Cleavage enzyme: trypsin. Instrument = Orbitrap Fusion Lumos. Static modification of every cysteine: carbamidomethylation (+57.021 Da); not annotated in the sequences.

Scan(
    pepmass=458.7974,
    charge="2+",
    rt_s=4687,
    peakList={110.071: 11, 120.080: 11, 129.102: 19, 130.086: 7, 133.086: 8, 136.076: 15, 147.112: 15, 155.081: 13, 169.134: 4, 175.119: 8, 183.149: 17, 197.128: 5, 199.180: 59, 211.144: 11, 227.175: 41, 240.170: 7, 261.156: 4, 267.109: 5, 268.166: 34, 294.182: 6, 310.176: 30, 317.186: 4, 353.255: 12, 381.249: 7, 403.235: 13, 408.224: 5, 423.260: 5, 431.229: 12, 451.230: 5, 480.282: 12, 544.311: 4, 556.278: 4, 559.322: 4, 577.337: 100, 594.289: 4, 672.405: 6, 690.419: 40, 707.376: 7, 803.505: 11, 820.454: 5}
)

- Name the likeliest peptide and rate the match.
  - ILLPGIYK (99%)

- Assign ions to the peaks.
  577.337	y5
199.180	a2
227.175	b2
690.419	y6
268.166	internal-LPG
310.176	y2
129.102	y1-H2O
183.149	internal-LP-CO
136.076	immonium Y
147.112	y1
155.081	internal-PG
431.229	internal-PGIY
480.282	y4
803.505	y7
211.144	internal-LP
381.249	internal-LLPG
130.086	y1-NH3
423.260	y3

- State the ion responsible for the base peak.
  m/z 577.337 is y5: the last 5 residues (PGIYK), charge 1+.